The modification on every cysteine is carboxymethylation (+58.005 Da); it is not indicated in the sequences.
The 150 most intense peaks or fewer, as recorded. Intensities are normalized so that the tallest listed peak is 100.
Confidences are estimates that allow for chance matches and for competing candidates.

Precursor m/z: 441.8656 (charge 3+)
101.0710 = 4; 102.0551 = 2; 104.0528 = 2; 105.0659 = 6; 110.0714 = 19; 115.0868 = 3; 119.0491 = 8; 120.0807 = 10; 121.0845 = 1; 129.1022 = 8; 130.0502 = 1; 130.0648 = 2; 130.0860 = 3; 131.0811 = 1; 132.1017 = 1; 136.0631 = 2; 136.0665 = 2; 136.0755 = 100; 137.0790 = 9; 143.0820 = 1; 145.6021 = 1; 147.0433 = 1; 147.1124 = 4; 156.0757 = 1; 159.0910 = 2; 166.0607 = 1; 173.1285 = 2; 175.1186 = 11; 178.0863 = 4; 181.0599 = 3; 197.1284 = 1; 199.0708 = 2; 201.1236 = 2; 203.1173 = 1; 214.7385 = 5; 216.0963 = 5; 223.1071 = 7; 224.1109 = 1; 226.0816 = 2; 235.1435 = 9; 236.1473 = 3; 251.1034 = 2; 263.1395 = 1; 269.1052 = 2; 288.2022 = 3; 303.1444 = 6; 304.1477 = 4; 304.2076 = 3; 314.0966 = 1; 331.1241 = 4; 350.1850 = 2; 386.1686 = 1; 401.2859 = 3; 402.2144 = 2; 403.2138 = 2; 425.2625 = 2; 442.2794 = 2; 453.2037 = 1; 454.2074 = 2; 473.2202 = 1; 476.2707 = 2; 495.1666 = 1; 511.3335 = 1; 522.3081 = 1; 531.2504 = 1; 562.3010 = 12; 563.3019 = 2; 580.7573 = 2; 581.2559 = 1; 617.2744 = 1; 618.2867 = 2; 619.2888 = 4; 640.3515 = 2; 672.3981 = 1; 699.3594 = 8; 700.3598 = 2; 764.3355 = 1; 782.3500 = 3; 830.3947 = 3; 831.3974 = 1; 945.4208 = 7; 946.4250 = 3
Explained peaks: 101.07 imm. Q, 104.05 imm. M, 110.07 imm. H, 136.08 imm. Y, 137.08 imm. Y+i, 175.12 y1, 216.10 SQ internal, 223.11 a2, 224.11 a2+i, 251.10 b2, 269.11 MH internal, 288.20 y2, 331.12 SQD internal, 350.19 y5(2+), 401.29 y3, 473.22 y7(2+), 562.30 y4, 563.30 y4+i, 580.76 y9(2+), 581.26 y9(2+)+i, 699.36 y5, 700.36 y5+i, 830.39 y6, 831.40 y6+i, 945.42 y7, 946.43 y7+i
Ranked matches: {"YSQDMHCLIR": 0.99}
Chemical formula: C55H86N16O18S2
Monoisotopic mass: 1322.5747 Da
Mass error: +0.2 ppm
Share of listed intensity explained: 60%
Backbone bonds with an ion: 9 of 9

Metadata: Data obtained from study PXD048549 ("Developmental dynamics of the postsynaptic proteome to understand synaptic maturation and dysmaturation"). The study covers Callithrix jacchus and Mus musculus. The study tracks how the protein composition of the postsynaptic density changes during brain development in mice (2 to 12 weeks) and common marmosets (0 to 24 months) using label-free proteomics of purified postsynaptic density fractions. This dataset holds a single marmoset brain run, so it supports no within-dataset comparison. Sample conditions: health: normal; time: adult; extract: postsynaptic density fraction. The peptides come from proteins digested with trypsin. The fragmentation method was HCD, and the measurements were made on Q Exactive HF-X.